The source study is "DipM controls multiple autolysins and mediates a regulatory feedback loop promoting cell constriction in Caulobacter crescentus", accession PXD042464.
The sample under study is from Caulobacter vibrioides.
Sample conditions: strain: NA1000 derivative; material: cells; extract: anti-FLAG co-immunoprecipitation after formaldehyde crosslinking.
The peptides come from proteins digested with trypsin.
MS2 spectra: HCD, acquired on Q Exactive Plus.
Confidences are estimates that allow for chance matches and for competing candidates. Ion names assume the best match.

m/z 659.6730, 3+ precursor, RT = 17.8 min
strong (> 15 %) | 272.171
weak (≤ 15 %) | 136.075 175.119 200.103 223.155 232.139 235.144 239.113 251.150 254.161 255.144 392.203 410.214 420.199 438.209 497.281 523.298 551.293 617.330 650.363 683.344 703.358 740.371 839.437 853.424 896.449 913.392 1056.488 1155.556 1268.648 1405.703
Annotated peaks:
  175.119 y1
  272.171 y2
  200.103 b3
  438.209 b5
  551.293 b6
  650.363 b7
  617.330 b12^2
  853.424 b17^2
  254.161 y2-H2O
  255.144 y2-NH3
  839.437 y8-H2O
  420.199 b5-H2O
  410.214 a5
  523.298 a6
  223.155 internal HL-CO
  239.113 internal TH
  251.150 internal HL
Matches:
- AGATHLVC(+57.02)GRPITAANDPR (90%)
Chemical formula: C82H137N29O26S
Calculated monoisotopic mass: 1976.0010 Da
Error: -1.9 ppm
Matched intensity: 76%
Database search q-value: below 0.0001
Protein's organism: Caulobacter vibrioides
Stretches of unproven order: A1-A3, T4-H5, C8-I12, T13-D17